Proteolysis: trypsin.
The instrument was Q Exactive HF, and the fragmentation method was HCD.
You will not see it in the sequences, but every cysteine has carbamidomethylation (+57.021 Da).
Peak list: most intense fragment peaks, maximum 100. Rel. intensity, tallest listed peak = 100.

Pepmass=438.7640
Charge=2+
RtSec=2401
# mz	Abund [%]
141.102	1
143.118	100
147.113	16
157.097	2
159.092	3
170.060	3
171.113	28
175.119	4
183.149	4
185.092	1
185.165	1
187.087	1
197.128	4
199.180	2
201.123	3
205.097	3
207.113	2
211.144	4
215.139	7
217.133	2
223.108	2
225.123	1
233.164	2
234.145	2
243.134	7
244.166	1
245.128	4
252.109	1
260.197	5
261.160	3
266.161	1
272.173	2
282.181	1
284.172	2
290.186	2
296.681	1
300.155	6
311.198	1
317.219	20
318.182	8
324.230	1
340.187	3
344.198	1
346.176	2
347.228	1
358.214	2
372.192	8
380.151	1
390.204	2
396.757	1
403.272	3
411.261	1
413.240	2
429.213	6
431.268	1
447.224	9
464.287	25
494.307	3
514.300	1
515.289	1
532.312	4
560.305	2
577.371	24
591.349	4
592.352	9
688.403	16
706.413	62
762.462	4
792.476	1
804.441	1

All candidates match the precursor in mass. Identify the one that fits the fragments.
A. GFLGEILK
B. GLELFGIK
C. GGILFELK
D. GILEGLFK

B - GLELFGIK. Compare the matched b and y ions: 4 for A, 10 for B, 3 for C and 5 for D.

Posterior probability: 0.99
Matched peaks: 143.118: a(2); 706.413: y(6); 171.113: b(2); 464.287: y(4); 577.371: y(5); 317.219: y(3); 147.113: y(1); 688.403: y(6)-H2O; 447.224: internal-ELFG; 318.182: internal-LFG; 372.192: internal-ELF-H2O; 215.139: internal-LE-CO; 243.134: internal-LE; 300.155: b(3); 260.197: y(2); 532.312: a(5); 205.097: internal-FG; 261.160: internal-LF; 233.164: internal-LF-CO; 560.305: b(5); 390.204: internal-ELF; 413.240: b(4); 431.268: internal-LFGI; 225.123: internal-LE-H2O